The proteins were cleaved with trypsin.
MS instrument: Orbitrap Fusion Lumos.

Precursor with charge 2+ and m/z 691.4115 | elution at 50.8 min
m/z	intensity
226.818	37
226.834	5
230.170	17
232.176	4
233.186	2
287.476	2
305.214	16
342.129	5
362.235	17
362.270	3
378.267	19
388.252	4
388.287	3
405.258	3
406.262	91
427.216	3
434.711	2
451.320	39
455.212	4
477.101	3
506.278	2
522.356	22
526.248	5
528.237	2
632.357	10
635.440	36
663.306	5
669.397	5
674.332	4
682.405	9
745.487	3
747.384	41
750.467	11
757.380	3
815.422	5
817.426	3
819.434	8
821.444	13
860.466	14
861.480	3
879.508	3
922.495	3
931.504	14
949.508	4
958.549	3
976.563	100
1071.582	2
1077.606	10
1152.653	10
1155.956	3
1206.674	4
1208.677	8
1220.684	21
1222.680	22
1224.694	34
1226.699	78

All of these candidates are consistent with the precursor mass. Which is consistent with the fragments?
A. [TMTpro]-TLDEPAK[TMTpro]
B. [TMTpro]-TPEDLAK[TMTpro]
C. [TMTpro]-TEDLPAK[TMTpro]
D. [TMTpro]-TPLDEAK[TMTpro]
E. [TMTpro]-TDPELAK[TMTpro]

Pick B, [TMTpro]-TPEDLAK[TMTpro].

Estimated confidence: 99%
Identified fragments: 305.214 [tag ion], 342.129 [int(PED)], 378.267 [a1], 406.262 [b1], 451.320 [y1], 455.212 [int(PEDL)], 522.356 [y2], 526.248 [int(PEDLA)], 632.357 [b3], 635.440 [y3], 682.405 [parent-H2O++], 747.384 [b4], 750.467 [y4], 860.466 [b5], 879.508 [y5], 931.504 [b6], 958.549 [y6-H2O], 976.563 [y6]